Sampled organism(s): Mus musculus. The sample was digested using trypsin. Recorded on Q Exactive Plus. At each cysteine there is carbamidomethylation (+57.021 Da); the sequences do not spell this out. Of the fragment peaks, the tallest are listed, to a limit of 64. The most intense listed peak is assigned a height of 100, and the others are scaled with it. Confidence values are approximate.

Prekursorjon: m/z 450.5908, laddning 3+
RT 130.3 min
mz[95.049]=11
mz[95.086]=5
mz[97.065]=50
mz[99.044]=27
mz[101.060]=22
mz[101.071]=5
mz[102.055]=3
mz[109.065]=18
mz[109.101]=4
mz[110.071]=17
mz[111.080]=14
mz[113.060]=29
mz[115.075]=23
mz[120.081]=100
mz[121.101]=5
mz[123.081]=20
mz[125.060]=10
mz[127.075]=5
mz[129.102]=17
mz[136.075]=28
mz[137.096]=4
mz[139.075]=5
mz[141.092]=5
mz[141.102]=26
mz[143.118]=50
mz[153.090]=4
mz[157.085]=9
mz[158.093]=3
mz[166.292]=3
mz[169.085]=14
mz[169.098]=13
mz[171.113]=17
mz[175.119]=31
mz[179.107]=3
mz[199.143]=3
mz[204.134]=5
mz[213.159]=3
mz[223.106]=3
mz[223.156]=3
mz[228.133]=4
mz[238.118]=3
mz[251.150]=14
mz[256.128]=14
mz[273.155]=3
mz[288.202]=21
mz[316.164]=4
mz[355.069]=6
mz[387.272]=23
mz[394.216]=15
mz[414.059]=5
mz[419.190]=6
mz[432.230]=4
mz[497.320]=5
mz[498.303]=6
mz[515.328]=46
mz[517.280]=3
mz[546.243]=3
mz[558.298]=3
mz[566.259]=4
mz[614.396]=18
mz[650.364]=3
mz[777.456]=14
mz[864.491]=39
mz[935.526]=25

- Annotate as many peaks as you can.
  101.071 imm. Q
120.081 imm. F
136.075 imm. Y
141.102 internal-PA-CO
143.118 a2
158.093 y1-NH3
169.098 internal-PA
171.113 b2
175.119 y1
213.159 internal-VI
228.133 internal-VQ
238.118 internal-PAS-H2O
256.128 internal-PAS
288.202 y2
316.164 internal-FPA
387.272 y3
419.190 internal-PASY
497.320 y4-H2O
498.303 y4-NH3
515.328 y4
614.396 y5
777.456 y6
864.491 y7
935.526 y8

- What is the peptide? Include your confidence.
  GLFPASYVQVIR (firm)

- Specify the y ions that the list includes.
  y1, y2, y3, y4, y5, y6, y7 and y8.